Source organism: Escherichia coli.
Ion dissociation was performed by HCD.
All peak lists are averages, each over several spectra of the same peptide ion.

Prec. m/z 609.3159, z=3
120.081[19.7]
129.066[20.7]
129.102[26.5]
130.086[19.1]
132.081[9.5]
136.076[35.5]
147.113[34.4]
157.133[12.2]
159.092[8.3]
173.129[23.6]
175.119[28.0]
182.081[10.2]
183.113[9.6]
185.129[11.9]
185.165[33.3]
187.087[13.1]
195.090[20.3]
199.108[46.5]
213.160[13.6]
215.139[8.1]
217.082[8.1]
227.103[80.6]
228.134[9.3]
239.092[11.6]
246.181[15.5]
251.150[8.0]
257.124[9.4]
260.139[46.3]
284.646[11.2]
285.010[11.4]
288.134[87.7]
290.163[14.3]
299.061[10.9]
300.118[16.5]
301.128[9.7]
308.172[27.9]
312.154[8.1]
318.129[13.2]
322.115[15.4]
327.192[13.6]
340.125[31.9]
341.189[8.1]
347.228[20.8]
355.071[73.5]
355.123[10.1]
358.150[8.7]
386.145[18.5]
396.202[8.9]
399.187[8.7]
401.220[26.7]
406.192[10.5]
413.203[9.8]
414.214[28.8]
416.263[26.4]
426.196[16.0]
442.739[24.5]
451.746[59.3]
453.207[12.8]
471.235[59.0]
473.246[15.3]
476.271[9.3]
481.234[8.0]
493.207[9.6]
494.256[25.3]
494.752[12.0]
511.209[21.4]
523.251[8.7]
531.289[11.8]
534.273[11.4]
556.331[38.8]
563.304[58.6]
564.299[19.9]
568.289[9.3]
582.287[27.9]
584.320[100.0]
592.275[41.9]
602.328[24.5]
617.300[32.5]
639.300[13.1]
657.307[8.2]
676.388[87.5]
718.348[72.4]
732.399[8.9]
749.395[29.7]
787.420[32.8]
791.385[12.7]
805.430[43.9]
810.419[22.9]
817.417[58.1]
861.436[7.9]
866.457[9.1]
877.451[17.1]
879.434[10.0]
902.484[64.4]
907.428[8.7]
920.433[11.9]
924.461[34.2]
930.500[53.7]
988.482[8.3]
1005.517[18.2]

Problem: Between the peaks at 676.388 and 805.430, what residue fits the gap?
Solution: A residue mass of 129.043, that of glutamate (E), matches the observed gap of 129.042.

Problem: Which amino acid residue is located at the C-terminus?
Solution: Lysine (K).

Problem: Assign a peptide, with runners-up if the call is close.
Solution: LYHGLPENPEISETVK
ID confidence: almost certain, 99%

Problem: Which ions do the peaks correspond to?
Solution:
| m/z | ion |
|---|---|
| 584.320 | b5 |
| 676.388 | y6 |
| 902.484 | y8 |
| 451.746 | y8 2+ |
| 471.235 | b4 |
| 563.304 | y5 |
| 805.430 | y7 |
| 556.331 | a5 |
| 136.076 | imm Y |
| 147.113 | y1 |
| 924.461 | b8 |
| 787.420 | y7-H2O |
| 414.214 | b3 |
| 308.172 | internal HGL |
| 129.102 | y1-H2O |
| 442.739 | y8-H2O 2+ |
| 810.419 | b7 |
| 347.228 | y3 |
| 564.299 | y5 M+1 |
| 130.086 | y1-NH3 |
| 300.118 | internal SET-H2O |
| 246.181 | y2 |
| 318.129 | internal SET |
| 476.271 | y4 |
| 396.202 | b3-H2O |
| 358.150 | internal YHG |
| 907.428 | b8-NH3 |
| 657.307 | internal PEISET |
| 341.189 | b6 2+ |

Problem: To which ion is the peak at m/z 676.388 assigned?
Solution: The signal at m/z 676.388 corresponds to y6, namely the last 6 residues (ISETVK), charge 1+.

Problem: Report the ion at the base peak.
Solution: m/z 584.320: b5, the first 5 residues (LYHGL), charge 1+.

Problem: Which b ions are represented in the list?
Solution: b3, b4, b5, b6, b7 and b8.

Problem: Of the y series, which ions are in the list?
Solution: y1, y2, y3, y4, y5, y6, y7 and y8.